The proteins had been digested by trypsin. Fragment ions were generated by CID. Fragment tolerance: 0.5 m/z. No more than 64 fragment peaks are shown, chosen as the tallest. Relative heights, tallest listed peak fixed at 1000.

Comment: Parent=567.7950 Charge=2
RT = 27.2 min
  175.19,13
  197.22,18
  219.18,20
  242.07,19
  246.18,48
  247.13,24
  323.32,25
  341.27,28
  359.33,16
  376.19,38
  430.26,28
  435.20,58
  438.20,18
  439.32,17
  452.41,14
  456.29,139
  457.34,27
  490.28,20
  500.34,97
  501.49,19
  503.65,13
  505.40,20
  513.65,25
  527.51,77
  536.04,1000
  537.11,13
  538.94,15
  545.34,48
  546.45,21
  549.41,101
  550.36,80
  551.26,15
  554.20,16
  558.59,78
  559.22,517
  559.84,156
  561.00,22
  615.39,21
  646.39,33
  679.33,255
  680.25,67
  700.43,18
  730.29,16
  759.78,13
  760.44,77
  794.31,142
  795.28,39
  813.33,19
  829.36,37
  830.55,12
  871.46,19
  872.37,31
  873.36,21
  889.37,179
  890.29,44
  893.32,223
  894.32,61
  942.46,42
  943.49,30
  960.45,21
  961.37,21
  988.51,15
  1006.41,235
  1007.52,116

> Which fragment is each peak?
435.20 = y3, 679.33 = y5, 794.31 = y6, 893.32 = y7, 1006.41 = y8, 341.27 = b3, 456.29 = b4, 960.45 = b8, 323.32 = b3-H2O, 942.46 = b8-H2O, 559.22 = precursor-H2O²⁺, 457.34 = b4 M+1, 680.25 = y5 M+1, 795.28 = y6 M+1, 894.32 = y7 M+1, 1007.52 = y8 M+1

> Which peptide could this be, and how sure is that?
{"KLVDDEIM[Oxidation]R": "99%"}

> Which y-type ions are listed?
y3, y5, y6, y7 and y8.

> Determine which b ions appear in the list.
b3, b4 and b8.

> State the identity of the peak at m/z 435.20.
For m/z 435.20, the assignment is y3: the last 3 residues (IMR), charge 1+.